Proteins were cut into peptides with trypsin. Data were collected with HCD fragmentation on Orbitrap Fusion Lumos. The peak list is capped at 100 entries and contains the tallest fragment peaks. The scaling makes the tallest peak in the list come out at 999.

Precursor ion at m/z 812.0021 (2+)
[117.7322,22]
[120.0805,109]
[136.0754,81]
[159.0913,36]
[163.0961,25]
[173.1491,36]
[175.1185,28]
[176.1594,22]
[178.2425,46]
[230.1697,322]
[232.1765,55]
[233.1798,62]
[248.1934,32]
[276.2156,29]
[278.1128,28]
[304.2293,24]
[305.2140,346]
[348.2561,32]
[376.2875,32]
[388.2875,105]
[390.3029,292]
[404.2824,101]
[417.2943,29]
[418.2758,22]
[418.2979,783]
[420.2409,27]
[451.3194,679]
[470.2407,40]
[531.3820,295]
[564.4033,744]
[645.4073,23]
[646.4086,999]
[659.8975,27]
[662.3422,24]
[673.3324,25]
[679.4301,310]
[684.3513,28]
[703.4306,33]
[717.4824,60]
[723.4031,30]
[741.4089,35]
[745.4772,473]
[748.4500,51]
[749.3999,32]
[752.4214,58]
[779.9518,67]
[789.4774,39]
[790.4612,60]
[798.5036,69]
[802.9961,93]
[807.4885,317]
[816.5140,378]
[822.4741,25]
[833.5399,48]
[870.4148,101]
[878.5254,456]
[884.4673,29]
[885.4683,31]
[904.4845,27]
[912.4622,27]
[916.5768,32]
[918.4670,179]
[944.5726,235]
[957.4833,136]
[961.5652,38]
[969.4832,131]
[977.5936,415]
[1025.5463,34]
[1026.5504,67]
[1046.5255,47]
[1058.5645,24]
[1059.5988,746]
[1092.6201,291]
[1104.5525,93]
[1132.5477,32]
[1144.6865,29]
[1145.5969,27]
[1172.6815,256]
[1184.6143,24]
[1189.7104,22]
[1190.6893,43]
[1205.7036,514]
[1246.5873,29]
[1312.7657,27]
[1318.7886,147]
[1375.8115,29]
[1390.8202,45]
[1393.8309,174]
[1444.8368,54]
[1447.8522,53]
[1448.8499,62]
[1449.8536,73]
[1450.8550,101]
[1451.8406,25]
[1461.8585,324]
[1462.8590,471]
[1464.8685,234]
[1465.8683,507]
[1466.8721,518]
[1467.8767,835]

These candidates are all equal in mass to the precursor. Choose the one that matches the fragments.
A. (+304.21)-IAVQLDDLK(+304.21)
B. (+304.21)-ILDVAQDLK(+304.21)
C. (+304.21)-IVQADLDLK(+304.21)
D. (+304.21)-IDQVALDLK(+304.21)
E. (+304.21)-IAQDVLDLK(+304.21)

Answer: B
How many b and y ions match? 8 for A, 16 for B, 8 for C, 8 for D and 8 for E.

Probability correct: 0.99
Peak labels: 646.4086 [b3], 418.2979 [b1], 1059.5988 [b7], 564.4033 [y2], 451.3194 [y1], 1205.7036 [y8], 745.4772 [b4], 878.5254 [y5], 977.5936 [y6], 816.5140 [b5], 305.2140 [tag ion], 807.4885 [y4], 679.4301 [y3], 531.3820 [b2], 390.3029 [a1], 1092.6201 [y7], 1172.6815 [b8], 944.5726 [b6], 802.9961 [precursor-H2O++], 798.5036 [b5-H2O], 790.4612 [y4-NH3], 717.4824 [a4], 789.4774 [y4-H2O], 916.5768 [a6], 1144.6865 [a8]
Apparently also in the isolation window: (+304.21)-VYSSSEFLAVQPTPTFAER, charge 3, m/z 811.76; its peaks: 175.1185 [y1], 741.4089 [b4], 918.4670 [y8], 957.4833 [b6], 1046.5255 [y9], 1104.5525 [b7], 1145.5969 [y10]